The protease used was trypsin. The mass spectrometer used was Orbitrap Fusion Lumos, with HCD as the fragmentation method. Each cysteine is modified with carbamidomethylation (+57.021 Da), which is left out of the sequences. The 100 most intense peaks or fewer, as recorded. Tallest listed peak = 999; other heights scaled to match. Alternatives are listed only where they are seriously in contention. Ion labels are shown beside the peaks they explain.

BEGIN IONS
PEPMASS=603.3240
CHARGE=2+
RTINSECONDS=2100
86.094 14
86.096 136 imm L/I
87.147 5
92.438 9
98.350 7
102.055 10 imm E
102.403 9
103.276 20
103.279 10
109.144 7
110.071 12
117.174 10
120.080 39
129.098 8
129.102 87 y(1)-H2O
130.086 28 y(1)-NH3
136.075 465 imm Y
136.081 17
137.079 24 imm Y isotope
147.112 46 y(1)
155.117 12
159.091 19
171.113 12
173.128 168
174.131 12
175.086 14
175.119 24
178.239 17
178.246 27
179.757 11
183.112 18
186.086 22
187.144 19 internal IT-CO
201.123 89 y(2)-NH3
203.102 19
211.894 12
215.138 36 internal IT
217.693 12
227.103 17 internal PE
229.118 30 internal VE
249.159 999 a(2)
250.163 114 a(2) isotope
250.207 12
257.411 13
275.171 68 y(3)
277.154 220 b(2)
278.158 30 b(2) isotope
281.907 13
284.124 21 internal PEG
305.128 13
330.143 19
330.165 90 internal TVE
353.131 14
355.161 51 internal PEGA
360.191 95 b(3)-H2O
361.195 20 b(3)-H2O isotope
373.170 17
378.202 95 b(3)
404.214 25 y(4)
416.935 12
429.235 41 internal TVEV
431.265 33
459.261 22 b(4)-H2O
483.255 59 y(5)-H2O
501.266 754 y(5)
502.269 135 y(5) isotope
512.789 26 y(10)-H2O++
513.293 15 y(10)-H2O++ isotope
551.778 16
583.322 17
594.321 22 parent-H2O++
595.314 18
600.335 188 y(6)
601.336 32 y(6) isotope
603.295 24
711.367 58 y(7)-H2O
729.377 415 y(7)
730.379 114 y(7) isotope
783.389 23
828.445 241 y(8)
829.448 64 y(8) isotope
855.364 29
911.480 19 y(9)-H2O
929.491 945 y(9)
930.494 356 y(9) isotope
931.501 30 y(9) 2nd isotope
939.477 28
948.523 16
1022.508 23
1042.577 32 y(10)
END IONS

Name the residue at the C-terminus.
Lysine (K).

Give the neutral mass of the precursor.
(m/z − 1.00728) × 2 = 1204.633 Da.

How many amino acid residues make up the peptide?
11 residues long.

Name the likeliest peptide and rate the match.
1) YITVEVPEGAK	almost certain, 99%

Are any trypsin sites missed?
None were missed.